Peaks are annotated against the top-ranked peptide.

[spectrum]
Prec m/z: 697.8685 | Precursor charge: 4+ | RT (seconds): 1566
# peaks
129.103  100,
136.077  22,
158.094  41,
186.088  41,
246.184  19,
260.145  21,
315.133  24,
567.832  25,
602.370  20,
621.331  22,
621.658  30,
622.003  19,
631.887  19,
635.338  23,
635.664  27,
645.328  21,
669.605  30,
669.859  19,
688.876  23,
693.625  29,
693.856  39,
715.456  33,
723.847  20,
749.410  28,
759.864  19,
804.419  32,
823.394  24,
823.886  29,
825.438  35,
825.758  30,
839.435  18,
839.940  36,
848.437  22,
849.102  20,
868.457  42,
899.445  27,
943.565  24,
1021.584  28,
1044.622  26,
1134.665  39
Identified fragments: y1-H2O 129.103, a2 158.094, b2 186.088, y2 246.184, b3 315.133, y5 602.370, precursor-NH3^4+ 693.625, y6 715.456, b12^2+ 723.847, y19^3+ 749.410, b14^2+ 823.394, y21^3+ 825.438, b22^3+ 848.437, y22^3+ 868.457, y8 943.565, y9 1044.622
Shortlist:
1. NAEIDKRQDFNDAQVTEVLAREVK (90%)
Mods: none
Theoretical neutral mass: 2787.4151 Da
Precursor mass error: +10.7 ppm
Backbone bonds with an ion: 10 of 23
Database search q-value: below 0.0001
Source protein: Aspartyl/glutamyl-tRNA amidotransferase subunit B-related protein (DEACI_1271, A0A8S0Y0U8)
Observed mass: 2787.445 Da

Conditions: Source organism: Acididesulfobacillus acetoxydans. Sample details: strain: DSM 29876; material: cells; medium: anoxic basal medium with glycerol and yeast extract; time: mid-exponential phase; treatment: sulfate as electron acceptor (20 mM sulfate). Digestion of the proteins employed trypsin. The instrument in this experiment was Orbitrap Exploris 480; ions were fragmented by HCD.